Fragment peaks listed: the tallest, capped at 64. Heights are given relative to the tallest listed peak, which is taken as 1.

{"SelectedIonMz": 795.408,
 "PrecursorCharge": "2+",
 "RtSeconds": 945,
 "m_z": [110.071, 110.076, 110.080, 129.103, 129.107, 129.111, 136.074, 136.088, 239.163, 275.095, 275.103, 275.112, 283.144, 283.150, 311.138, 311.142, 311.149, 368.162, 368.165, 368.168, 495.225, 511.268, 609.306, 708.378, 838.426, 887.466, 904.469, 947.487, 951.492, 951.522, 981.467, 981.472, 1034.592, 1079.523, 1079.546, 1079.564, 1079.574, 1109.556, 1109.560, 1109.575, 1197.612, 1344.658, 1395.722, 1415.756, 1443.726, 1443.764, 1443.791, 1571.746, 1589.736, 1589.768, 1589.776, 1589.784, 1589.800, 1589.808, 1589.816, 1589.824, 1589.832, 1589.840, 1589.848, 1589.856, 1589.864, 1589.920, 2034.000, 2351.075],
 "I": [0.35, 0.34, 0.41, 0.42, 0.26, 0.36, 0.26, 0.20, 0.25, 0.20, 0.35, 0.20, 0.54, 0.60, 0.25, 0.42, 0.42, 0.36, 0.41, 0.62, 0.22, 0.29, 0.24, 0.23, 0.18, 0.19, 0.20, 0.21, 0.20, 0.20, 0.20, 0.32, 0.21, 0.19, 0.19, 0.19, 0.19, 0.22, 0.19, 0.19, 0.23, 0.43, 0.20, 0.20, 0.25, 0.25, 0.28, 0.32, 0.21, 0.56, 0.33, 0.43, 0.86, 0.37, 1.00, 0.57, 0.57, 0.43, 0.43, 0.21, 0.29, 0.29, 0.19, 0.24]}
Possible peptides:
1. FYGIKNDIQHAGVQ (99%)
Elemental formula: C72H108N20O21 | Calculated mass: 1588.7998 Da | Backbone bonds with an ion: 9 of 13 | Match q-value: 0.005 | From protein: Lysosomal alpha-mannosidase (MAN2B1, O00754) | Position in protein: 85-98 | Protein's organism: Homo sapiens
Assignments:
110.071: H immonium
136.074: Y immonium
283.144: a2
311.138: b2
368.162: b3
511.268: y5
838.426: b7
951.492: b8
981.472: y9
1079.546: b9
1109.575: y10
1344.658: b12
1415.756: a13
1443.726: b13
1589.800: prec

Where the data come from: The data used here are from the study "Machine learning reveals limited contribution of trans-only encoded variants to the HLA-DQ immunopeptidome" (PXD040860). Species: Homo sapiens. Experimental condition: run type: fraction series; strain: IHW09100; material: HLA-homozygous B lymphoblastoid cells; medium: RPMI with 15% fetal bovine serum and sodium pyruvate; extract: HLA-DQ-bound peptides (SPVL3 antibody affinity eluate); fraction: RP-HPLC fraction 20. Protease treatment was omitted before the peptides were measured. Instrument used: TripleTOF 5600.